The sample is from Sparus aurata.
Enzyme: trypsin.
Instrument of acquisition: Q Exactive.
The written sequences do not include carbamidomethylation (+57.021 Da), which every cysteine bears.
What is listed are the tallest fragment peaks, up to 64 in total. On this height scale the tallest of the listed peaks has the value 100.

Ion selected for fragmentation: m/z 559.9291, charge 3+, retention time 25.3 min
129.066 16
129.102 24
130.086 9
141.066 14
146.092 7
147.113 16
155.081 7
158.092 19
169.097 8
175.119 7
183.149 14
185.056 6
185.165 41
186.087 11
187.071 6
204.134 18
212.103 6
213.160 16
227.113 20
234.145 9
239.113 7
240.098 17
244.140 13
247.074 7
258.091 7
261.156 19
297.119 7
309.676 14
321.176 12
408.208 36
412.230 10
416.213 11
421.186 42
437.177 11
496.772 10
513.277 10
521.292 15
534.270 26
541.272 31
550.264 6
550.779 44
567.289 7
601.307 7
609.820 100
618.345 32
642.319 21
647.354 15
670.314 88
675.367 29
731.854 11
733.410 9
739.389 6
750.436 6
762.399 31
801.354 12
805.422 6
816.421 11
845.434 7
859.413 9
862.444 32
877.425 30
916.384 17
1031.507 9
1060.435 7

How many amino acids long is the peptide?
The peptide has 16 residues.

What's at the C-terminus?
The residue is lysine (K).

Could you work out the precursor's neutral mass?
With 1.00728 as the proton mass, (m/z − 1.00728) × 3 = 1676.765 Da.

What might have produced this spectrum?
SRPAEEMDSGPISSSK, 99%

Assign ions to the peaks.
y1-H2O (129.102); y1-NH3 (130.086); y1 (147.113); b2-NH3 (227.113); y2 (234.145); b2 (244.140); y6++ (309.676); y3 (321.176); y4 (408.208); b4 (412.230); a5 (513.277); y5 (521.292); b5 (541.272); y6 (618.345); a6 (642.319); b6 (670.314); y7 (675.367); y8 (762.399); b7 (801.354); y9-H2O (859.413); y9 (877.425); b8 (916.384); b10 (1060.435)
Probably co-isolated: QQGGTLICGGK, 2+, precursor 559.79. Ions: y2 (204.134); y3 (261.156); y4 (421.186); y5 (534.270); y6 (647.354); y8 (805.422); y9 (862.444)